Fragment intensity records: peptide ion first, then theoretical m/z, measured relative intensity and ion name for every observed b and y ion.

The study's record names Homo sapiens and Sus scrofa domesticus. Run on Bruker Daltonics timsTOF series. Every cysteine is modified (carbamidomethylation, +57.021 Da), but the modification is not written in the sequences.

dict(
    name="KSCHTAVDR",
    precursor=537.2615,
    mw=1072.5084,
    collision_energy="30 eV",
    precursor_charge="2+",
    peaks=[(389.214, 35, "y3"), (460.251, 30, "y4"), (513.224, 24, "b4"), (561.299, 100, "y5"), (698.358, 43, "y6"), (784.377, 33, "b7"), (858.389, 47, "y7"), (899.404, 38, "b8"), (945.421, 36, "y8")]
)

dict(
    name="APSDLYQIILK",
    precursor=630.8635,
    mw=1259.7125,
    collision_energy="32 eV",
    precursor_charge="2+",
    peaks=[(373.281, 100, "y3"), (614.424, 73, "y5"), (777.487, 37, "y6"), (890.571, 42, "y7"), (1001.530, 15, "b9"), (1005.598, 65, "y8"), (1189.683, 87, "y10")]
)

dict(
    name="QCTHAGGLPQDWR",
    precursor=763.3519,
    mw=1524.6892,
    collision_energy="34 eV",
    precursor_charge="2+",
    peaks=[(361.198, 100, "y2"), (390.144, 40, "b3"), (527.203, 47, "b4"), (598.240, 21, "b5"), (604.284, 28, "y4"), (655.262, 20, "b6"), (701.337, 58, "y5"), (712.283, 47, "b7"), (814.421, 35, "y6"), (825.367, 83, "b8"), (871.442, 23, "y7"), (922.420, 32, "b9"), (928.464, 24, "y8"), (999.501, 38, "y9"), (1136.560, 40, "y10"), (1165.505, 17, "b11")]
)

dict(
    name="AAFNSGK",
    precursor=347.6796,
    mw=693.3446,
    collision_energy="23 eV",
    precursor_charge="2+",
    peaks=[(204.134, 15, "y2"), (290.150, 5, "b3"), (291.166, 14, "y3"), (405.209, 21, "y4"), (491.225, 10, "b5"), (552.278, 100, "y5"), (623.315, 26, "y6")]
)

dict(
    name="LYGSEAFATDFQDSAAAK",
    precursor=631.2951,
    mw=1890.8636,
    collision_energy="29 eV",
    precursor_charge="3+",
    peaks=[(289.187, 20, "y3"), (334.176, 34, "b3"), (345.674, 52, "y7++"), (360.224, 22, "y4"), (419.209, 49, "y8++"), (447.256, 24, "y5"), (476.722, 45, "y9++"), (550.251, 25, "b5"), (562.283, 100, "y6"), (621.288, 29, "b6"), (636.299, 32, "y12++"), (671.817, 19, "y13++"), (690.342, 55, "y7"), (768.356, 18, "b7"), (837.410, 28, "y8"), (839.393, 15, "b8"), (940.441, 15, "b9"), (952.437, 27, "y9"), (1053.485, 16, "y10"), (1055.468, 53, "b10"), (1124.522, 21, "y11"), (1271.590, 19, "y12"), (1342.627, 16, "y13")]
)